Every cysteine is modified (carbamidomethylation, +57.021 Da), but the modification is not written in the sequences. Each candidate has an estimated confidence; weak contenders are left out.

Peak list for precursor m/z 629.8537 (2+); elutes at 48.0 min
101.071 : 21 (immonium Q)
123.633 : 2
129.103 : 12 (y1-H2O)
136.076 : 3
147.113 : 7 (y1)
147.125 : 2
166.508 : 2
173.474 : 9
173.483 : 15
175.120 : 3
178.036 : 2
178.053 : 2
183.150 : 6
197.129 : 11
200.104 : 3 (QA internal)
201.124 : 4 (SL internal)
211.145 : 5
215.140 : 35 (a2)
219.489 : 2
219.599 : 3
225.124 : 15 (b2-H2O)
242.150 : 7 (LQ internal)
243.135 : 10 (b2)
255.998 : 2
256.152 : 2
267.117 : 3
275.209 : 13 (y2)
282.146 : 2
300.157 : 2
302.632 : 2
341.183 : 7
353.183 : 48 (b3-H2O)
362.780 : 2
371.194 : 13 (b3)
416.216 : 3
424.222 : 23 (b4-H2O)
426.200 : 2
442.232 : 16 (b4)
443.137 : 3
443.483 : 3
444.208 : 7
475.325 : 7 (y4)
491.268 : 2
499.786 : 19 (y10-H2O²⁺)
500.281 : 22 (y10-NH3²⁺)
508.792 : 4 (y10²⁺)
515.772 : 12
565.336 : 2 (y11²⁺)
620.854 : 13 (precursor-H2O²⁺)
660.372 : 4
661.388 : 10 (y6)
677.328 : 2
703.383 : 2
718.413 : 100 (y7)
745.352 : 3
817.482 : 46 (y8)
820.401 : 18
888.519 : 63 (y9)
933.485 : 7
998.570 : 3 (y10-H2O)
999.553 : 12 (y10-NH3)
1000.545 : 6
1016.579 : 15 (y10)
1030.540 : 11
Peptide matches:
#1 ELQAVGGESLKK (99%)
Modified residues: none
Intensity explained: 75%
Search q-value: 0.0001
From protein: Heterodisulfide reductase, transmembrane subunit, putative (DVU_0850, Q72DS9)
Residues: 16-27
Species: Nitratidesulfovibrio vulgaris
Stretches of unproven order: G7-E8, S9-L10

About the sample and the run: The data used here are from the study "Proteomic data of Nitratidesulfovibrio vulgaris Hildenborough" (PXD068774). The sample was taken from Nitratidesulfovibrio vulgaris str. Hildenborough. Conditions of this sample: strain: Hildenborough DSM 644; material: whole cell pellet; treatment: no sulfamethoxazole; dose: 0 µM; medium: hydrogen, acetate, sulfate; time: day 31, late stationary phase; extract: tryptic digest of crude extract. The protein sample was treated with trypsin for digestion. Data were collected with HCD fragmentation on Orbitrap Fusion.